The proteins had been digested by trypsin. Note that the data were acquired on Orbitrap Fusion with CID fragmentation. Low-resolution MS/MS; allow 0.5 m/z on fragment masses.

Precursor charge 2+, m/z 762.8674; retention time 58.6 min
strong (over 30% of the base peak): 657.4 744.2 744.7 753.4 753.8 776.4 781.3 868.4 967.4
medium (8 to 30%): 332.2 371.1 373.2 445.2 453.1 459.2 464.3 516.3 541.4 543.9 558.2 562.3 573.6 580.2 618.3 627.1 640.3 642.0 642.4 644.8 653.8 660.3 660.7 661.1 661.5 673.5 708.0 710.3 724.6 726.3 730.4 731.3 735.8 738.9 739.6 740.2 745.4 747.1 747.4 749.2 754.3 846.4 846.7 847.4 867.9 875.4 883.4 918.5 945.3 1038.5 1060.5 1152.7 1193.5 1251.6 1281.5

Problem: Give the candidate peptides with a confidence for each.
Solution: IC(+57.02)VNAVSPGYTDTK
Match probability: 99%

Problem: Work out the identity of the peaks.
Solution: {"b_3": 373.2, "a_4": 459.2, "y_4": 464.3, "b_5-NH3": 541.4, "b_5": 558.2, "y_5": 627.1, "b_6-NH3": 640.3, "b_6": 657.4, "b_7-H2O": 726.3, "b_7": 744.2, "parent-H2O++": 753.8, "y_7": 781.3, "y_8": 868.4, "y_9": 967.4, "y_10": 1038.5, "y_11": 1152.7, "y_12": 1251.6}

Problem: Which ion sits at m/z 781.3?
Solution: At m/z 781.3 the ion is y_7, which denotes the last 7 residues (PGYTDTK), charge 1+.